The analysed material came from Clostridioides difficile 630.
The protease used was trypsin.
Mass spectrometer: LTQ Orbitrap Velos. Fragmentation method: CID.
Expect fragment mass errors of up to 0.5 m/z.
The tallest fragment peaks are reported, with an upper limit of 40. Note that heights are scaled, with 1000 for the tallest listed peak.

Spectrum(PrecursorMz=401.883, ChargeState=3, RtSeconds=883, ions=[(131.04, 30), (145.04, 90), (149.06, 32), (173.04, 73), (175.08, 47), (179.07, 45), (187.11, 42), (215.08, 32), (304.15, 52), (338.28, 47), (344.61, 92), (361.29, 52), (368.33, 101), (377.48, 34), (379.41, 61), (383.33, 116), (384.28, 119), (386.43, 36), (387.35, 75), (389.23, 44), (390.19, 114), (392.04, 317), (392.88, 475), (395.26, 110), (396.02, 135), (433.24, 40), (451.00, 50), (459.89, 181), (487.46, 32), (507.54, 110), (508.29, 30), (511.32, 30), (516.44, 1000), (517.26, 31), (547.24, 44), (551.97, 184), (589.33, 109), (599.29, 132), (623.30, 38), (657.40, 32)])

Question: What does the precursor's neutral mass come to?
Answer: Evaluating 3 × (m/z − 1.00728) gives 1202.627 Da.

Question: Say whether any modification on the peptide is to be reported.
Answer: None to report.

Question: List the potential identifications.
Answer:
1) TAIKDKNEER, probability 0.99

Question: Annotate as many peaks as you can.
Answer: 516.44 -> y8^2; 551.97 -> y9^2; 459.89 -> y7^2; 368.33 -> y9^3; 344.61 -> y8^3; 145.04 -> a2; 173.04 -> b2; 304.15 -> y2; 175.08 -> y1; 547.24 -> y4; 433.24 -> y3; 657.40 -> b6